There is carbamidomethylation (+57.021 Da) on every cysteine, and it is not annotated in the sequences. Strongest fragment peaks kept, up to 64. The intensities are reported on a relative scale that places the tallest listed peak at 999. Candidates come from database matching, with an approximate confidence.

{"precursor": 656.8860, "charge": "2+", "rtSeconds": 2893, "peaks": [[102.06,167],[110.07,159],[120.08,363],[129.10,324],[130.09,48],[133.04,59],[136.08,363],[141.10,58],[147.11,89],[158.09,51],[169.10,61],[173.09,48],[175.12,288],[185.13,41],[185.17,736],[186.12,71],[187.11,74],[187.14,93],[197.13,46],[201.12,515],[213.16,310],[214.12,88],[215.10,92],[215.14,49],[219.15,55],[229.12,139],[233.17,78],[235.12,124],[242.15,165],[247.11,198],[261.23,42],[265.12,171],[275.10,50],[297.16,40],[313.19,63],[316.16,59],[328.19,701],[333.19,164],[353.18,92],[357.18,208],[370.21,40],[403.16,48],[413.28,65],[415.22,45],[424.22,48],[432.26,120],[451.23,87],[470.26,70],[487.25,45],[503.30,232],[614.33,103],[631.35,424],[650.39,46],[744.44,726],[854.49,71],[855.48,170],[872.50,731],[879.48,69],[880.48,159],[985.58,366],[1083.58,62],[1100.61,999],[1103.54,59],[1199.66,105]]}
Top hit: IVDIQLQAVSAR
Probability correct: 99%
Calculated monoisotopic mass: 1311.7510 Da
Explained intensity: 68%
Backbone bonds with an ion: 9 of 11
Precursor neutral mass: 1311.757 Da
Labelled peaks: 158.09 (y1-NH3); 169.10 (int VS-H2O); 175.12 (y1); 185.17 (a2); 187.11 (int VS); 201.12 (int DI-CO); 213.16 (b2); 215.10 (int VD); 229.12 (int DI); 242.15 (int IQ); 313.19 (int LQA); 316.16 (y3-NH3); 328.19 (b3); 333.19 (y3); 357.18 (int DIQ); 370.21 (int QLQ); 432.26 (y4); 470.26 (int DIQL); 503.30 (y5); 614.33 (y6-NH3); 631.35 (y6); 744.44 (y7); 854.49 (y8-H2O); 855.48 (y8-NH3); 872.50 (y8); 985.58 (y9); 1083.58 (y10-NH3); 1100.61 (y10)

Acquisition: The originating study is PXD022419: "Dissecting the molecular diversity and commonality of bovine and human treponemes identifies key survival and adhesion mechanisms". The sample: material: cell pellet. Proteolytic enzyme: trypsin. The instrument was Q Exactive.